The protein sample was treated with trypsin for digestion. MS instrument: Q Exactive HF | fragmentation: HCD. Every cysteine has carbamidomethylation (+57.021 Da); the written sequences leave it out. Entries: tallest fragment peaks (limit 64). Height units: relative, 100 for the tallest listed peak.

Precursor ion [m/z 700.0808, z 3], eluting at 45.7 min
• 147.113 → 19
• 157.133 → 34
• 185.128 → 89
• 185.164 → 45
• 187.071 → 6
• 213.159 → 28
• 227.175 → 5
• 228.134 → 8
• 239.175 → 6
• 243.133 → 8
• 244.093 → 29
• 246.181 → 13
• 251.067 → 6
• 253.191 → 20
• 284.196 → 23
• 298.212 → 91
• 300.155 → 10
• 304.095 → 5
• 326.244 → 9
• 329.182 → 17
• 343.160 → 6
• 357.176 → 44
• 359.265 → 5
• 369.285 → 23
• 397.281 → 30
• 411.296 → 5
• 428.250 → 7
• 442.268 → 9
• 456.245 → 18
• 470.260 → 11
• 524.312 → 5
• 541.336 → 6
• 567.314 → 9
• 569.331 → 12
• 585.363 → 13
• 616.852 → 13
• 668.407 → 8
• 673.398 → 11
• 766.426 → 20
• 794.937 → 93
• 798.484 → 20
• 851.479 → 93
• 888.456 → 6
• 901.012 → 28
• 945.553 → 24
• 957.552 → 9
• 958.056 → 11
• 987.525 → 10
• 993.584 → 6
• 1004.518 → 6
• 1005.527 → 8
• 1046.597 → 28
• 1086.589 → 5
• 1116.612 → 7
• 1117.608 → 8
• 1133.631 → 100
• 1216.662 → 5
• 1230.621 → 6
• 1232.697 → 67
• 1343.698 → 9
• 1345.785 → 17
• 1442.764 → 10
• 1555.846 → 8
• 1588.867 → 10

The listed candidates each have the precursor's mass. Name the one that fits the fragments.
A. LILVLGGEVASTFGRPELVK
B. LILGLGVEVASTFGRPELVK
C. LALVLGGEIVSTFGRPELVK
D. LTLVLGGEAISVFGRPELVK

C, i.e. LALVLGGEIVSTFGRPELVK. Looking at matched b and y ions, we get 10 for A, 15 for B, 22 for C and 6 for D.

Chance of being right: 99%
Peaks accounted for:
* 147.113 = y1
* 246.181 = y2
* 359.265 = y3
* 585.363 = y5
* 798.484 = y7
* 945.553 = y8
* 1046.597 = y9
* 1133.631 = y10
* 567.314 = y10(2+)
* 1232.697 = y11
* 616.852 = y11(2+)
* 1345.785 = y12
* 673.398 = y12(2+)
* 766.426 = y14(2+)
* 1588.867 = y15
* 794.937 = y15(2+)
* 851.479 = y16(2+)
* 901.012 = y17(2+)
* 957.552 = y18(2+)
* 185.128 = b2
* 298.212 = b3
* 397.281 = b4
* 1116.612 = y10-NH3
* 157.133 = a2
* 369.285 = a4
* 185.164 = int. LV-CO
* 187.071 = int. GE
* 213.159 = int. LV
* 228.134 = int. LGG
* 243.133 = int. EI
* 244.093 = int. GGE
* 284.196 = int. ALV
* 300.155 = int. GEI
* 326.244 = int. LVL
* 357.176 = int. LGGE
* 958.056 = y18(2+) isotope
* 1117.608 = y10-NH3 isotope